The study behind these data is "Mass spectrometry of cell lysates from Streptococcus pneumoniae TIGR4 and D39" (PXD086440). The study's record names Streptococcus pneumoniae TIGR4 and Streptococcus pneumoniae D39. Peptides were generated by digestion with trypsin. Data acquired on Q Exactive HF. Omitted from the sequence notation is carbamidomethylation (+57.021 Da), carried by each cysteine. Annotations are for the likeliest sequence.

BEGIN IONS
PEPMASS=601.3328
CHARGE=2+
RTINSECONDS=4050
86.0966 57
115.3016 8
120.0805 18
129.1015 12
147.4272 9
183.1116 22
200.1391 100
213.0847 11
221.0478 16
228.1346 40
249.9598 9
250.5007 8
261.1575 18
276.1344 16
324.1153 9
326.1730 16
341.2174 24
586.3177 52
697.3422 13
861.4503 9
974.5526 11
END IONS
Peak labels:
261.1575	y2 +NK
586.3177	y5 +PDL
861.4503	y7 +FQ
228.1346	b2 +NL
341.2174	b3 +I
129.1015	y1-18
697.3422	y6-17
200.1391	a2
276.1344	FQ internal
326.1730	PDL internal
86.0966	Imm-L/I
120.0805	Imm-F
Top hit: NLIFQPDLNK (0.90)
Modified residues: none; Molecular formula: C55H88N14O16; Calculated mass: 1200.6503 Da; Error: +0.6 ppm; Share of listed intensity explained: 78%; Bond coverage: 4 of 9; From protein: Putative zinc metalloprotease SP_0263 (SP_0263, Q97SR2); Protein positions: 314-323; Organism: Streptococcus pneumoniae